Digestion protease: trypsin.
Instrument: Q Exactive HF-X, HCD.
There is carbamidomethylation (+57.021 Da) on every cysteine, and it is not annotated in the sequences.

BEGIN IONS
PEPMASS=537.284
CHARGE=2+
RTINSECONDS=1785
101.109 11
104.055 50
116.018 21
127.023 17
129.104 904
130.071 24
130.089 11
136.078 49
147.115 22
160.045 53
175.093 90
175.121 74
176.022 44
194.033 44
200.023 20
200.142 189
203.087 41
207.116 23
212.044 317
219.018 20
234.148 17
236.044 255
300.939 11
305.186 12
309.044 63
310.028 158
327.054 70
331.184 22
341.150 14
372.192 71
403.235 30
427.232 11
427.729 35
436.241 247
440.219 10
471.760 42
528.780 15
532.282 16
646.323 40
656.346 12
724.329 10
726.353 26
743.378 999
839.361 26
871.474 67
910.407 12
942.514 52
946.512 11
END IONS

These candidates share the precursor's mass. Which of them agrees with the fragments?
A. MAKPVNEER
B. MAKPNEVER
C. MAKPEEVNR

B

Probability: 99%
Fragment assignments: {"imm(K)": 101.109, "imm(M)": 104.055, "a2": 175.093, "y1": 175.121, "AK internal": 200.142, "b2": 203.087, "b3": 331.184, "PNE internal": 341.150, "y6(2+)": 372.192, "y3": 403.235, "y7-18(2+)": 427.232, "y7-17(2+)": 427.729, "y7(2+)": 436.241, "PNEV internal": 440.219, "y8(2+)": 471.760, "y4": 532.282, "y5": 646.323, "y6-17": 726.353, "y6": 743.378, "y7": 871.474, "y8": 942.514}